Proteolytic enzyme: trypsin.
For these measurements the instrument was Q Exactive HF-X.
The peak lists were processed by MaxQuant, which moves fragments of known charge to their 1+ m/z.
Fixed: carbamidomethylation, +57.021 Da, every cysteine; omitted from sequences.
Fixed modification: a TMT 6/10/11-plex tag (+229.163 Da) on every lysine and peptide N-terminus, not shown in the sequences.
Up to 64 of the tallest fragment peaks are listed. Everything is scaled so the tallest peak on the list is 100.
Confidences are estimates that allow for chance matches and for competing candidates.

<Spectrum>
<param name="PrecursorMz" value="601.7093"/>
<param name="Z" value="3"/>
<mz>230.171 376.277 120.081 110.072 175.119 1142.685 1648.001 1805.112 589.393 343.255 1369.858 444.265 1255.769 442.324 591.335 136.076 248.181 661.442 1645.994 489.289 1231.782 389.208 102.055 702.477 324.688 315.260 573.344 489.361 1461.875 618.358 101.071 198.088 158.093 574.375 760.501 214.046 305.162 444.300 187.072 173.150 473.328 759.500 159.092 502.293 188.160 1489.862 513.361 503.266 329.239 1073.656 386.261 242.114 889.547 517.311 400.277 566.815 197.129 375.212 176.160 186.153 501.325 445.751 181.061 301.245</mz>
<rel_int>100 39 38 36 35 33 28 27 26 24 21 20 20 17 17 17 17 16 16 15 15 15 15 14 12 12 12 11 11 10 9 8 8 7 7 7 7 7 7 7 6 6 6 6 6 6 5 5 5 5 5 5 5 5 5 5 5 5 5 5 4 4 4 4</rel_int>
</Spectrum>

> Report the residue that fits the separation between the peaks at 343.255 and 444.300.
They sit 101.045 apart, and that matches threonine (T) (residue mass 101.048).

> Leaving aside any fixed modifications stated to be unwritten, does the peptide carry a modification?
No reportable modification.

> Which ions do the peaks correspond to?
{"imm(E)": 102.055, "imm(F)": 120.081, "y1-NH3+": 158.093, "y1+": 175.119, "tag ion": 230.171, "y2-NH3+": 305.162, "a1+": 315.260, "b1+": 343.255, "b2+": 444.300, "b3+": 573.344, "y5+": 661.442, "b6+": 1142.685, "b7+": 1255.769}

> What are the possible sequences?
{"LTEPKDLLIFR": "99%"}

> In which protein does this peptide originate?
Mannose-6-phosphate isomerase (MPI, P34949), residues 408 to 418.

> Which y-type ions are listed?
y1 and y5.

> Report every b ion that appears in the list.
b1, b2, b3, b6 and b7.